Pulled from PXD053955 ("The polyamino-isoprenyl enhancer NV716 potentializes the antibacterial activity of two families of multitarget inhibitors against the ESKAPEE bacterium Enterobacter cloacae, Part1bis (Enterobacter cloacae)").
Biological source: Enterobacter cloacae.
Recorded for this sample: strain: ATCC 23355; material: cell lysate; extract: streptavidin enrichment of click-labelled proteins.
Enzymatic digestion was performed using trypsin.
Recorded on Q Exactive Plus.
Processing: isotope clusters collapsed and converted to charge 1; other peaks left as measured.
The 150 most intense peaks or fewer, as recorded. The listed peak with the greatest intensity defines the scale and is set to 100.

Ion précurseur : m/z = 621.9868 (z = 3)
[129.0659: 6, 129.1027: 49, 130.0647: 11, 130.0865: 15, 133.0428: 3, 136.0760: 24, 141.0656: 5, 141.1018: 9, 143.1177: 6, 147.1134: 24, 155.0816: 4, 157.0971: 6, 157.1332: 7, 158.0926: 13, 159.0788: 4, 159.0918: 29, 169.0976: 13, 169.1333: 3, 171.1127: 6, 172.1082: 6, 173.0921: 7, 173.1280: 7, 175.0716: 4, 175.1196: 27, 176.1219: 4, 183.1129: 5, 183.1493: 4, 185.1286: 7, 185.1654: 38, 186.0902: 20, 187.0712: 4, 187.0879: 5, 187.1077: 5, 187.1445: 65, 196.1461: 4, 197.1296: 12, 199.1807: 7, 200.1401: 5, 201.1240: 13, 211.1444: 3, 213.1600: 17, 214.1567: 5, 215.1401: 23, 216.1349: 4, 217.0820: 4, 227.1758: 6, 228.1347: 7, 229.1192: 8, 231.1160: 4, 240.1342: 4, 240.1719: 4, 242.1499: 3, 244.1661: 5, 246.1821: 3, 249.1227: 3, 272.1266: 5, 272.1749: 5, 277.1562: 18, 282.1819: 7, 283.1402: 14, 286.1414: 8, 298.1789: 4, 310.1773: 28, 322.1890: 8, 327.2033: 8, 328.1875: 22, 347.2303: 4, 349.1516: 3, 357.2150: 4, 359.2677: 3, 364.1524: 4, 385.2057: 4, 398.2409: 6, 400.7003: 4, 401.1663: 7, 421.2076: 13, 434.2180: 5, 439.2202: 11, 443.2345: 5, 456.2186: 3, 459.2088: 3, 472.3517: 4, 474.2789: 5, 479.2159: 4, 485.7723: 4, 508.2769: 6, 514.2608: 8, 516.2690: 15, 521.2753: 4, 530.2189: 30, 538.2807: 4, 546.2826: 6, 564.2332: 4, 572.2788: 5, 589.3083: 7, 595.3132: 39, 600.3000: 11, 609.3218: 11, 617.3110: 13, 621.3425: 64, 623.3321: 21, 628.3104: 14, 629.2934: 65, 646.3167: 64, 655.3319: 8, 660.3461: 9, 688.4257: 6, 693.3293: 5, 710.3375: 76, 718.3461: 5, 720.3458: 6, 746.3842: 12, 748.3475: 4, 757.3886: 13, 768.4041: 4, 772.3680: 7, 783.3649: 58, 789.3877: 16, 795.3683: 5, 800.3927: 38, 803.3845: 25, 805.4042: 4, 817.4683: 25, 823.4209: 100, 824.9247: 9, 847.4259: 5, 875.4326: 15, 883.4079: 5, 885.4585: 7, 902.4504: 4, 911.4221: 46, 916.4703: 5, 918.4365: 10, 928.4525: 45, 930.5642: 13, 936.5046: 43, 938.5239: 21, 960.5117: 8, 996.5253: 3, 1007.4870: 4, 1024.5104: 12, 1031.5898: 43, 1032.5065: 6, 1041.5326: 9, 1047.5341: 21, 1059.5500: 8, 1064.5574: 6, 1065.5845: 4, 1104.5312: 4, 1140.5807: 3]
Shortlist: unassigned